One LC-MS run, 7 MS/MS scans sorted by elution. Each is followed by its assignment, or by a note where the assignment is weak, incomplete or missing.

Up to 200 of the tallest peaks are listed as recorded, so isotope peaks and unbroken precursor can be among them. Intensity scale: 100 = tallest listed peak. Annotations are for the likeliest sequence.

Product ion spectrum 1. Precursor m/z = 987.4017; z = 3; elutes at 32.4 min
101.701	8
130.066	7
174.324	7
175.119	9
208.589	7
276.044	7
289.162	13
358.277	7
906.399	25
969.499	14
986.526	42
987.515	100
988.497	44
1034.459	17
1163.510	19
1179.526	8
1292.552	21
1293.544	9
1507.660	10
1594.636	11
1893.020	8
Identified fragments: none made
Sequence: no confident match
Observed mass: 2959.183 Da

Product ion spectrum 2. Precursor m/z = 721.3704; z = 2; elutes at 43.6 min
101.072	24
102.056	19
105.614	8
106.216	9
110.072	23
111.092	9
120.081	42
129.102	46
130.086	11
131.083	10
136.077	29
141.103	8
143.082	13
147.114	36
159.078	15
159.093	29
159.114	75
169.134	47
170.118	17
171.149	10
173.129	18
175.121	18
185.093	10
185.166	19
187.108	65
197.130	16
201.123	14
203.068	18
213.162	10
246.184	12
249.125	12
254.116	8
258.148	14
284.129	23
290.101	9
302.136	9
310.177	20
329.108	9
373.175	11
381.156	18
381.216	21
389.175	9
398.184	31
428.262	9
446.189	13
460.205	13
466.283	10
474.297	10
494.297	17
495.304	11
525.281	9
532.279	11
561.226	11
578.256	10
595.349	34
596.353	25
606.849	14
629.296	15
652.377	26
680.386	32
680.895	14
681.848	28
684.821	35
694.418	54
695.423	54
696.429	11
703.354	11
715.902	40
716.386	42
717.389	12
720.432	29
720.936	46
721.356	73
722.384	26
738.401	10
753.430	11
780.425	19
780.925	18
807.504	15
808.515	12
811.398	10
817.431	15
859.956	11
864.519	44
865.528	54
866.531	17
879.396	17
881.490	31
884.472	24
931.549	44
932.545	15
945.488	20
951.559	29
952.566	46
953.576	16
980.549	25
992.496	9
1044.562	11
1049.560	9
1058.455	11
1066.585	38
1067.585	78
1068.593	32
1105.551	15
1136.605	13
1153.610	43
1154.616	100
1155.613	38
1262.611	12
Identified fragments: 101.072 -> Q immonium | 159.093 -> W immonium | 175.121 -> y1 | 381.156 -> b3-NH3 | 398.184 -> b3 | 716.386 -> y6 | 717.389 -> y6 M+1 | 753.430 -> y7-CH4SO | 817.431 -> y7 | 881.490 -> y8-CH4SO | 945.488 -> y8 | 1044.562 -> y9
Sequence: NPWVQTPPSLM[Oxidation]R, 80%
Observed mass: 1440.726 Da

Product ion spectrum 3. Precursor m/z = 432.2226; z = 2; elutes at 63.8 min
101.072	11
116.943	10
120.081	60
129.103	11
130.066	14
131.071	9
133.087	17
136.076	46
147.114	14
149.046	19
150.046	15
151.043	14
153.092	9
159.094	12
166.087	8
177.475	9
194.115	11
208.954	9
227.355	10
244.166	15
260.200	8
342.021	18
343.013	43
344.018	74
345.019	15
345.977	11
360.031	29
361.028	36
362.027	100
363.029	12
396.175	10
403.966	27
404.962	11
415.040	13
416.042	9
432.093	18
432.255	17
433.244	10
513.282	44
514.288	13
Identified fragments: none made
Sequence: unknown
Observed mass: 862.431 Da

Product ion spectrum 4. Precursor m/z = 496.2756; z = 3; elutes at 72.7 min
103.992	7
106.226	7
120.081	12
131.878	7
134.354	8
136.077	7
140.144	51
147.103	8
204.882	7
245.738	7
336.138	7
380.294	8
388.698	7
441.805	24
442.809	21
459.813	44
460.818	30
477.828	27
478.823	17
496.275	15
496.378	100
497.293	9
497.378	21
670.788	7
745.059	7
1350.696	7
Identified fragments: none made
Sequence: unknown
Observed mass: 1485.805 Da

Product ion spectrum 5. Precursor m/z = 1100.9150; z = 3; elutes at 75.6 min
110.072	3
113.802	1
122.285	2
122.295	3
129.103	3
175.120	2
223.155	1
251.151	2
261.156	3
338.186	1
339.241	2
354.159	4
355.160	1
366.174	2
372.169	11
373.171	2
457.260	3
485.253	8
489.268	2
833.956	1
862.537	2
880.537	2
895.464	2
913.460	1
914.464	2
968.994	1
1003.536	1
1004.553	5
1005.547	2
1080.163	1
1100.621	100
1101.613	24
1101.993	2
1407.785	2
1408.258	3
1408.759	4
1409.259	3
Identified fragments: none made
Sequence: no reliable match
Observed mass: 3299.723 Da

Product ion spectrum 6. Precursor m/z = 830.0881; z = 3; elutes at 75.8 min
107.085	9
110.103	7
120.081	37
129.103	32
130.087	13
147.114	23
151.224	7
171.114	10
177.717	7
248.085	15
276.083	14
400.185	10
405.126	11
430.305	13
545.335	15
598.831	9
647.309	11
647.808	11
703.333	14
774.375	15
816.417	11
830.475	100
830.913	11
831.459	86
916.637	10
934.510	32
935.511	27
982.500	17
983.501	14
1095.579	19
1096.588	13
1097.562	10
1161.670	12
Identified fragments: none made
Sequence: unknown
Observed mass: 2487.242 Da

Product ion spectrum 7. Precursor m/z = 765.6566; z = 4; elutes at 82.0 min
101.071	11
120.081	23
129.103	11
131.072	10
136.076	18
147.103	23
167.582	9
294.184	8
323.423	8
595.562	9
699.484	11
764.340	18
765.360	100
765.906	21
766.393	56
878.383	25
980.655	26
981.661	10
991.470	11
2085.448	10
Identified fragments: none made
Sequence: no confident match
Observed mass: 3058.597 Da

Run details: The sample comes from Saccharomyces cerevisiae. The study screens AMPylated (and phosphorylated) proteins in yeast mitochondria from wild-type cells and cells lacking the SelO-family AMPylase Fmp40. Percoll-purified mitochondria from both strains were analysed label-free, alongside Trx3-myc pull-downs from both backgrounds. A role for Atp16 serine 29 modification in ATP synthase coupling was then tested with point mutants. Recorded for this sample: material: mitochondria; genotype: fmp40 deletion; method: Orbitrap Exploris 480, DDA positive mode. Digestion was done with trypsin. The method of fragmentation was HCD.